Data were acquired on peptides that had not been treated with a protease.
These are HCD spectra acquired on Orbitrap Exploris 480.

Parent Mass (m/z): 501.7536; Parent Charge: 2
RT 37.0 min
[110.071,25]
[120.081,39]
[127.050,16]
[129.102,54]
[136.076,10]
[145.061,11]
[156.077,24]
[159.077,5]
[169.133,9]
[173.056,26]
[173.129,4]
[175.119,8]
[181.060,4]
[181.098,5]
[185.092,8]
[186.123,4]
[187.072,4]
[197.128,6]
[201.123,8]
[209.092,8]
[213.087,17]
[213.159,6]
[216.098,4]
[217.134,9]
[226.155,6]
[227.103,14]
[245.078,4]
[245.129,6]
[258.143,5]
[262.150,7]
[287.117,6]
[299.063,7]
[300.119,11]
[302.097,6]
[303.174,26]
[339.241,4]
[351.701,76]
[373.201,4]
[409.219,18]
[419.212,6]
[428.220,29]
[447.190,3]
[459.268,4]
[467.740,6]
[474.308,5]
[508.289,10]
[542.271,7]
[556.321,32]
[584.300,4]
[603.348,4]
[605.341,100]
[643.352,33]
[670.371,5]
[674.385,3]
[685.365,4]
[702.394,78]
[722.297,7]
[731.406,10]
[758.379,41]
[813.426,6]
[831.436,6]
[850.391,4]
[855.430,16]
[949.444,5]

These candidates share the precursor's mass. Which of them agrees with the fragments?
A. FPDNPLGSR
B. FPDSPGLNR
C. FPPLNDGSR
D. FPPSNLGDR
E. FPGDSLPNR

Select B (FPDSPGLNR).

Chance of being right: 99%
Annotated peaks: 120.081: F immonium | 175.119: y1 | 217.134: a2 | 245.129: b2 | 300.119: int(PDS) | 419.212: y8-H2O 2+ | 428.220: y8 2+ | 447.190: b4 | 459.268: y4 | 556.321: y5 | 643.352: y6 | 758.379: y7 | 855.430: y8